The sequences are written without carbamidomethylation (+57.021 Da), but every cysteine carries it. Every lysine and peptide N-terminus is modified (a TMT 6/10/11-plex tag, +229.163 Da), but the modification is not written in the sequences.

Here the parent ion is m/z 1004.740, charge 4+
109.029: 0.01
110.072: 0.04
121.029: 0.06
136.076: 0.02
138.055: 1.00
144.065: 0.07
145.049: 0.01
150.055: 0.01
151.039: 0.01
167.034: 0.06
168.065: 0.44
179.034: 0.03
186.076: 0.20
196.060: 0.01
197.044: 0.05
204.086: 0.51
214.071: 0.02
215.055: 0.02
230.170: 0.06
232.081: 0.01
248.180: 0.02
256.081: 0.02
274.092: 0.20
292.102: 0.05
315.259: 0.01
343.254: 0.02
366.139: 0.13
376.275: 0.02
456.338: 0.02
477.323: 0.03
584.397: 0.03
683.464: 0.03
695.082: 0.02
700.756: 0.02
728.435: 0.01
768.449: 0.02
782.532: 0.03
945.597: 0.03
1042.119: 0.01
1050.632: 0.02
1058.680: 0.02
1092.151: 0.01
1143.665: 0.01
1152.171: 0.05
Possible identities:
  LLQVVYLHSNN[Glycan:HexNAc4Hex5NeuAc1]ITK with an M+2 precursor (prob. 90%)
Elemental formula: C164[13C]8H283N27[15N]2O78; Monoisotopic mass: 4012.9279 Da; Explained intensity: 88%; Backbone bonds with an ion: 9 of 13; From protein: Biglycan (BGN, P21810); Protein's organism: Homo sapiens; Observed mass: 4014.931 Da (M+2 peak)
Annotated peaks:
109.029: 0.01 none
110.072: 0.04 Imm-H
121.029: 0.06 none
136.076: 0.02 Imm-Y
138.055: 1.00 ox HexNAc fragment
144.065: 0.07 ox HexNAc fragment
145.049: 0.01 none
150.055: 0.01 none
151.039: 0.01 none
167.034: 0.06 none
168.065: 0.44 ox HexNAc-2H2O
179.034: 0.03 none
186.076: 0.20 ox HexNAc-H2O
196.060: 0.01 none
197.044: 0.05 none
204.086: 0.51 ox HexNAc
214.071: 0.02 none
215.055: 0.02 none
230.170: 0.06 tag ion
232.081: 0.01 none
248.180: 0.02 none
256.081: 0.02 none
274.092: 0.20 ox NeuAc-H2O
292.102: 0.05 ox NeuAc
315.259: 0.01 a1
343.254: 0.02 b1
366.139: 0.13 ox HexHexNAc
376.275: 0.02 y1
456.338: 0.02 b2
477.323: 0.03 y2
584.397: 0.03 b3
683.464: 0.03 b4
695.082: 0.02 none
700.756: 0.02 Y0^3
728.435: 0.01 none
768.449: 0.02 Y1^3
782.532: 0.03 b5
945.597: 0.03 b6
1042.119: 0.01 none
1050.632: 0.02 Y0^2
1058.680: 0.02 b7
1092.151: 0.01 none
1143.665: 0.01 none
1152.171: 0.05 Y1^2

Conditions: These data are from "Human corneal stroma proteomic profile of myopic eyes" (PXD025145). Source organism: Homo sapiens. Lenticule stroma pooled, SDT lysis, FASP trypsin digestion, TMT labelling (6 channels), high-pH reversed-phase fractionation; nano-LC C18, Q Exactive positive mode, data-dependent top-10 HCD. The sample: run type: fraction series; material: corneal stroma tissue (surgical lenticule); clinical group: myopia; tmt channels: low myopia (3 pools) and high myopia (3 pools); fraction: fraction 14. Enzymatic digestion was performed using trypsin. Data were collected with HCD fragmentation on Q Exactive.